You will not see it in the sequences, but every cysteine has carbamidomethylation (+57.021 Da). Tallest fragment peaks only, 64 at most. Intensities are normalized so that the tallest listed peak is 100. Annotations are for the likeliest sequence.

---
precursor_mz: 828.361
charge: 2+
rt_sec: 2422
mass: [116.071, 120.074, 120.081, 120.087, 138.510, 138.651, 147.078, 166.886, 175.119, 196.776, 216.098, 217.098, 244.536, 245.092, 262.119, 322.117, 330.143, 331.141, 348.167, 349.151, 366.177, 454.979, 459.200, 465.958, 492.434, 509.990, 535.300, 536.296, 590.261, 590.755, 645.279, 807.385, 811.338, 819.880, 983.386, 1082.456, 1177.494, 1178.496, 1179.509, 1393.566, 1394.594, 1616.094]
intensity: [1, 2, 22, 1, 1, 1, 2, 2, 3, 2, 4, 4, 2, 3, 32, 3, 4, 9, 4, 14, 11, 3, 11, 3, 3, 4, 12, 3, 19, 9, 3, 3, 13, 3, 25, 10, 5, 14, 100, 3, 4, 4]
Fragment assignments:
mz,ion
175.119,y(1)
811.338,y(6)
983.386,y(8)
1082.456,y(9)
1179.509,y(10)
590.261,y(10)^2+
1394.594,y(12)
262.119,b(2)
349.151,b(3)
645.279,y(11)-18^2+
245.092,b(2)-17
331.141,b(3)-18
459.200,b(4)-18
216.098,int SQ
330.143,int NSQ
120.081,imm F
Likeliest peptide: FNSQPVGDCDFN[Deamidated]VR, 99%
Elemental formula: C70H102N20O25S; Matched intensity: 72%; Backbone bonds with an ion: 7 of 13; Source protein: mRNA-capping enzyme (RNGTT, O60942); Location: 367-380

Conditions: Species sampled: Homo sapiens. Protein digestion was performed with trypsin. Ion dissociation was performed by HCD.